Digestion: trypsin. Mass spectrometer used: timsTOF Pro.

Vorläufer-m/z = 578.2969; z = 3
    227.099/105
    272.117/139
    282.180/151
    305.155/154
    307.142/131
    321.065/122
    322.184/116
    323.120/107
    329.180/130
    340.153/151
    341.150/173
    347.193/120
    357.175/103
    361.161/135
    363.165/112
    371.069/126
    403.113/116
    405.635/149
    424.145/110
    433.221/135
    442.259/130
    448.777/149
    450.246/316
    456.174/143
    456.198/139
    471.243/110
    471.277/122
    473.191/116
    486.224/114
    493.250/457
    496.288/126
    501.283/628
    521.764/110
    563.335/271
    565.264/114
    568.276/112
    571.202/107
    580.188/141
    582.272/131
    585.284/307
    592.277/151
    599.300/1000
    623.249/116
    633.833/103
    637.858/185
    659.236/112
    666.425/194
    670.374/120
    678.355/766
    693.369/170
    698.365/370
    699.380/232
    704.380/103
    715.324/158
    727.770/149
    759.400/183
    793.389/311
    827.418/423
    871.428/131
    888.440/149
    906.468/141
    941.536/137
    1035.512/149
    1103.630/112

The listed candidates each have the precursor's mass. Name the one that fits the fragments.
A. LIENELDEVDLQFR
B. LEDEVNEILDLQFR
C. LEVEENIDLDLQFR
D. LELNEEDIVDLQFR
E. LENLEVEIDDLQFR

The answer is E.

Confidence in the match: very high
Matched peaks: 322.184 = y2, 450.246 = y3, 563.335 = y4, 678.355 = y5, 793.389 = y6, 906.468 = y7, 1035.512 = y8, 357.175 = b3, 599.300 = b5, 698.365 = b6, 827.418 = b7, 305.155 = y2-NH3, 433.221 = y3-NH3, 888.440 = y7-H2O, 340.153 = b3-NH3, 582.272 = b5-NH3, 329.180 = a3, 670.374 = a6, 471.243 = int(LEVE), 473.191 = int(EIDD)